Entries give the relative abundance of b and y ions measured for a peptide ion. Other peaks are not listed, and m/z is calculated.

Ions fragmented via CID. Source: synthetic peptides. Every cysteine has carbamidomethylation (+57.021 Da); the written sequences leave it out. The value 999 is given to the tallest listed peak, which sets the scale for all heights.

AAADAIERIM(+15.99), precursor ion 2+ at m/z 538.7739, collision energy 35
166.053 150 y1
214.119 60 b3
279.137 250 y2
329.146 180 b4
374.705 20 y6++
400.183 360 b5
432.218 20 y7++
435.238 400 y3
456.251 50 b9++
467.737 260 y8++
503.255 40 y9++
513.267 450 b6
564.281 999 y4
642.309 200 b7
677.365 619 y5
748.402 240 y6
798.410 340 b8
863.429 180 y7
911.495 629 b9
934.466 90 y8

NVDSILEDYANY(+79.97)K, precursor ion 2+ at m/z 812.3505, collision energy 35
329.146 120 b3
390.142 300 y2
416.178 140 b4
427.160 20 y6++
491.681 30 y7++
504.185 280 y3
529.262 120 b5
548.223 90 y8++
575.223 230 y4
604.765 140 y9++
642.346 340 b6
648.281 150 y10++
705.795 440 y11++
738.286 509 y5
755.329 470 y12++
771.388 599 b7
853.313 619 y6
886.415 120 b8
982.355 519 y7
1049.479 170 b9
1095.439 999 y8
1120.516 270 b10
1208.523 90 y9
1234.559 90 b11
1295.556 200 y10
1410.583 470 y11
1477.588 120 b12
1509.651 10 y12

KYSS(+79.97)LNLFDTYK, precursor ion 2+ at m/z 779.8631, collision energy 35
292.166 240 b2
310.176 190 y2
379.198 70 b3
393.705 30 y6++
411.224 999 y3
450.727 20 y7++
507.269 30 y8++
517.241 10 b8++
526.251 569 y4
546.196 50 b4
574.755 70 b9++
590.768 20 y9++
625.279 90 b10++
634.284 60 y10++
659.280 140 b5
673.319 649 y5
706.810 110 b11++
715.816 759 y11++
773.323 40 b6
786.403 90 y6
886.407 270 b7
900.446 709 y7
1013.530 549 y8
1033.475 360 b8
1148.502 679 b9
1180.529 180 y9
1249.550 90 b10
1267.561 190 y10
1412.613 170 b11
1430.624 220 y11

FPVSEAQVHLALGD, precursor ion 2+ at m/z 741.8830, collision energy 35
245.128 53 b2
304.150 107 y3
344.197 93 b3
375.187 53 y4
426.732 13 y8++
431.229 27 b4
488.271 53 y5
498.251 240 b9++
526.772 40 y10++
554.793 440 b10++
560.271 133 b5
590.311 719 b11++
619.822 146 y12++
625.330 346 y6
631.309 93 b6
646.854 999 b12++
668.349 200 y13++
675.364 360 b13++
724.399 426 y7
759.367 80 b7
852.457 133 y8
858.436 160 b8
923.495 226 y9
995.495 160 b9
1052.537 107 y10
1108.579 213 b10
1139.569 373 y11
1179.616 293 b11
1238.638 160 y12
1292.700 27 b12

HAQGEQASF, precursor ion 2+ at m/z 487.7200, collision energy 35
166.086 358 y1
253.118 407 y2
324.155 99 y3
337.162 25 b3
361.664 197 b7++
405.180 999 b8++
452.214 123 y4
523.226 136 b5
638.278 37 y6
651.284 185 b6
722.322 617 b7
809.354 777 b8

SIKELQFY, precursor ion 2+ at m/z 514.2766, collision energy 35
182.081 390 y1
201.123 190 b2
329.218 859 b3
414.219 50 y6++
423.740 230 b7++
457.208 240 y3
458.261 90 b4
470.761 20 y7++
570.292 30 y4
571.345 290 b5
699.404 999 b6
827.430 669 y6
846.472 779 b7

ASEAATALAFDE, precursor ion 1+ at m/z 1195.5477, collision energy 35
410.156 53 y3
430.193 13 b5
481.193 79 y4
531.241 26 b6
594.277 39 y5
602.278 118 b7
665.314 105 y6
715.362 447 b8
766.362 171 y7
786.399 920 b9
837.399 79 y8
908.436 26 y9
933.468 999 b10
1037.479 39 y10
1048.495 670 b11

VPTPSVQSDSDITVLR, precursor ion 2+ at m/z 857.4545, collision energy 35
288.203 20 y2
298.176 40 b3
387.271 20 y3
482.261 20 b5
488.319 60 y4
581.329 30 b6
601.403 230 y5
616.828 20 y11++
708.870 999 y13++
709.388 40 b7
716.430 30 y6
759.394 260 y14++
796.420 20 b8
803.462 240 y7
807.920 280 y15++
911.447 100 b9
918.489 90 y8
1005.521 320 y9
1113.506 130 b11
1133.580 340 y10
1232.648 100 y11
1319.680 80 y12
1416.733 360 y13
1517.781 100 y14
1539.790 20 b15

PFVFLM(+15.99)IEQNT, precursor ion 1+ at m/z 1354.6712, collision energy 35
491.265 40 b4
604.294 90 y5
751.329 370 y6
864.413 599 y7
993.511 569 b8
1011.482 80 y8
1110.550 40 y9
1121.570 669 b9
1235.613 999 b10

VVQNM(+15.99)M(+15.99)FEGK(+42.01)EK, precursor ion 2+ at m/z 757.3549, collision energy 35
276.155 60 y2
327.203 50 b3
441.246 20 b4
446.261 50 y3
503.282 390 y4
537.236 40 y8++
588.281 60 b5
594.257 80 y9++
619.781 10 b10++
632.325 240 y5
658.286 999 y10++
684.302 20 b11++
707.821 130 y11++
735.316 60 b6
779.393 190 y6
882.385 40 b7
926.429 190 y7
1011.427 110 b8
1068.449 20 b9
1073.464 140 y8
1187.507 310 y9
1238.554 70 b10
1315.566 60 y10
1367.597 50 b11